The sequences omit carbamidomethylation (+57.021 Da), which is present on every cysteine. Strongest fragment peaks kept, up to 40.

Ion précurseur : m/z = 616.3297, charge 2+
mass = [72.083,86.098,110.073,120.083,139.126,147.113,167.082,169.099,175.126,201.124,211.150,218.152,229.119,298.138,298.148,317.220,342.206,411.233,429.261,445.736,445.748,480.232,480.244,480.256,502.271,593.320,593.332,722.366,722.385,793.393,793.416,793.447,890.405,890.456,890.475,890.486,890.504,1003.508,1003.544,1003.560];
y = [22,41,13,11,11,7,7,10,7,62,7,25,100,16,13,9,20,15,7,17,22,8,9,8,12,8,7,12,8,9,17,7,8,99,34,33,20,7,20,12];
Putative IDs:
- VELPAEIFDAK (secure, 99%)
Modified residues: none
Precursor mass error: -3.9 ppm
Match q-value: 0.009
Protein match: Large ribosomal subunit protein uL4 (rplD, A0ABM9GSW8)
Organism: Streptomyces globisporus
Measured neutral mass: 1230.645 Da
Order taken from the database: V1-E2, F8-D9
Fragment annotation:
ion	m/z
immonium V	72.083
immonium L/I	86.098
immonium F	120.083
y1	147.113
PA internal	169.099
a2	201.124
y2	218.152
b2	229.119
PAE internal	298.138
b3	342.206
y8^2	445.736
y4	480.244
y9^2	502.271
y5	593.332
y6	722.366
y7	793.416
y8	890.456
y9	1003.544

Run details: Sample: Streptomyces globisporus. Digested with trypsin. Mass spectrometer used: TripleTOF 5600.